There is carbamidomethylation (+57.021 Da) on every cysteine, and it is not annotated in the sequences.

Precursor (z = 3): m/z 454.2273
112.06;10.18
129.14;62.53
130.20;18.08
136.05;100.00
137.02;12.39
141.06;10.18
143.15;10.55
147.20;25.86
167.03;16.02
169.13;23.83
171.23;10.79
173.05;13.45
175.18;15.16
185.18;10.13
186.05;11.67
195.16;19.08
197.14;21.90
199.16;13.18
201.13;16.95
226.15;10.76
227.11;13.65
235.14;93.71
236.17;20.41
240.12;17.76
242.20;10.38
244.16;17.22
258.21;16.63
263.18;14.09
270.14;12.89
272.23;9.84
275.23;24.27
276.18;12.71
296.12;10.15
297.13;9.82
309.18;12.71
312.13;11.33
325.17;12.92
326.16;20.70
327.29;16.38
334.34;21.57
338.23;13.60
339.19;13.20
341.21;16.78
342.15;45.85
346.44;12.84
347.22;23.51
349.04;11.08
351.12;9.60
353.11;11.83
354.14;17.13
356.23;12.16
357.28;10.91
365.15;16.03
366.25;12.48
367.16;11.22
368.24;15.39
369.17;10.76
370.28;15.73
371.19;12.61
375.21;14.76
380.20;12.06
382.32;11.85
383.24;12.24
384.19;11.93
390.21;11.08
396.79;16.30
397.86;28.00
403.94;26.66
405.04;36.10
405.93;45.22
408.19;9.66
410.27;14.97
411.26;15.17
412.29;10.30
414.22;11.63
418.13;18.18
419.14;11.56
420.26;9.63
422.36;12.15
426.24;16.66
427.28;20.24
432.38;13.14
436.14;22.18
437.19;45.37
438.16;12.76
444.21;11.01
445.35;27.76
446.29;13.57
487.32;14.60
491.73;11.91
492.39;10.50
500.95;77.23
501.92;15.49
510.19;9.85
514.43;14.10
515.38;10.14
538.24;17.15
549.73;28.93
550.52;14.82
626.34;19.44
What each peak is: 147.20 [y1 +K]; 275.23 [y2 +K]; 390.21 [y3 +D]; 487.32 [y4 +P]; 263.18 [b2 +YV]; 405.93 [b10^3]; 129.14 [y1-H2O]; 342.15 [b3-H2O]; 437.19 [b8-H3PO4^2]; 235.14 [a2]; 500.95 [y9-H3PO4^2 or y8^2]; 136.05 [imm(Y)]
Hits:
* YVPPHLS[+79.9663]PDKK 99%
Modified residues: phosphorylation on S7; Molecular formula: C60H94N15O19P; Theoretical neutral mass: 1359.6588 Da; Error: +0.9 ppm; Matched intensity: 30%; Bond coverage: 5 of 10; Protein match: Poly(ADP-ribose) glycohydrolase (PARG, Q86W56); Location: 442-452; Organism: Homo sapiens; Measured neutral mass: 1359.660 Da

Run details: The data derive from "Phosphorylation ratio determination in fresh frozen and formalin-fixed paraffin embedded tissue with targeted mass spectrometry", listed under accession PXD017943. organism=Homo sapiens. Recorded for this sample: material: fresh frozen brain tissue; clinical group: normal brain. Mass spectrometer: Orbitrap Fusion Lumos. MS2 resolution: low (0.5 m/z tolerance).